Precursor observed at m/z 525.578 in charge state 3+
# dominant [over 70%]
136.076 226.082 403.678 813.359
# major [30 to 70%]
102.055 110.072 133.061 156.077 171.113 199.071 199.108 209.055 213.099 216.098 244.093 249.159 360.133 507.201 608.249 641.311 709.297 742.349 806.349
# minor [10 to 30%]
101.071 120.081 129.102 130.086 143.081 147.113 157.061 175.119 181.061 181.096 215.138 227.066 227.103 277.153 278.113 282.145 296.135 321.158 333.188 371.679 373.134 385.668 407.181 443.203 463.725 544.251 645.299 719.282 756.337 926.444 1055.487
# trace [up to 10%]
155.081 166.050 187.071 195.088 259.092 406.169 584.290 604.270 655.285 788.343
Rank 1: IYNEEIGDGGGHSAR
Confidence in the match: very strong, 99%
Modified residues: none
Molecular formula: C65H99N21O25
Bonds covered: 9 of 14
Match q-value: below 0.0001
Neutral mass: 1573.712 Da
Interpreted peaks: 102.055 = imm. E, 110.072 = imm. H, 136.076 = imm. Y, 175.119 = y1, 249.159 = a2, 277.153 = b2, 296.135 = int. HSA, 321.158 = y7++, 333.188 = y3, 373.134 = int. NEE, 407.181 = y9++, 463.725 = y10++, 584.290 = y6, 641.311 = y7, 756.337 = y8, 813.359 = y9, 926.444 = y10, 1055.487 = y11

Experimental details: Sample from Drosophila melanogaster. Proteins were subjected to digestion with trypsin. The fragmentation method was HCD, and the measurements were made on Q Exactive.